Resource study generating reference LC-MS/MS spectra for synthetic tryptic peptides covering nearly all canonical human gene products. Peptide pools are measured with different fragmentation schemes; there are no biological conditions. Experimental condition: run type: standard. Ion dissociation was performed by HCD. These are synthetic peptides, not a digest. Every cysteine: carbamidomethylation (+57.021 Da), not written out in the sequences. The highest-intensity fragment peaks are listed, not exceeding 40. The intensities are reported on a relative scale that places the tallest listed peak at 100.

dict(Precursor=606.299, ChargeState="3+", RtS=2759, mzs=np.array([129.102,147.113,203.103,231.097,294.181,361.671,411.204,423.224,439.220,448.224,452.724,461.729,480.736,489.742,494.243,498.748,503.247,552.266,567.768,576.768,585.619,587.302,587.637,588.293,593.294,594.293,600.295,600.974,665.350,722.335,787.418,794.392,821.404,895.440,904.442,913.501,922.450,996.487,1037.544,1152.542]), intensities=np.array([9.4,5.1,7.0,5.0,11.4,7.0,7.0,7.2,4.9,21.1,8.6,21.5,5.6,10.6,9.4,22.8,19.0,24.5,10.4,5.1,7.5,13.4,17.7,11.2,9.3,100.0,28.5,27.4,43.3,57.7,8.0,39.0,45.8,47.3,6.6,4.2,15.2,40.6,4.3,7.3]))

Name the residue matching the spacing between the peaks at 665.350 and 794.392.
gap=129.042; residue=glutamate (E); residue mass=129.043

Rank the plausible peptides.
KTAYEEVTTELEEFK (prob. 0.99)

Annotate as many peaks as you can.
147.113  y1
294.181  y2
423.224  y3
552.266  y4
665.350  y5
794.392  y6
895.440  y7
448.224  y7++
996.487  y8
498.748  y8++
593.294  b5
722.335  b6
361.671  b6++
821.404  b7
411.204  b7++
922.450  b8
461.729  b8++
1152.542  b10
129.102  y1-H2O
439.220  y7-H2O++
489.742  y8-H2O++
904.442  b8-H2O
452.724  b8-H2O++
503.247  b9-H2O++
567.768  b10-H2O++
600.295  prec-H2O+++
203.103  TT internal
231.097  TE internal

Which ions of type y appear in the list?
y1, y2, y3, y4, y5, y6, y7 and y8.

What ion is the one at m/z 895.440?
m/z 895.440 is assigned as y7, that is, the last 7 residues (TELEEFK), charge 1+.

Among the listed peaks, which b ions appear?
b5, b6, b7, b8 and b10.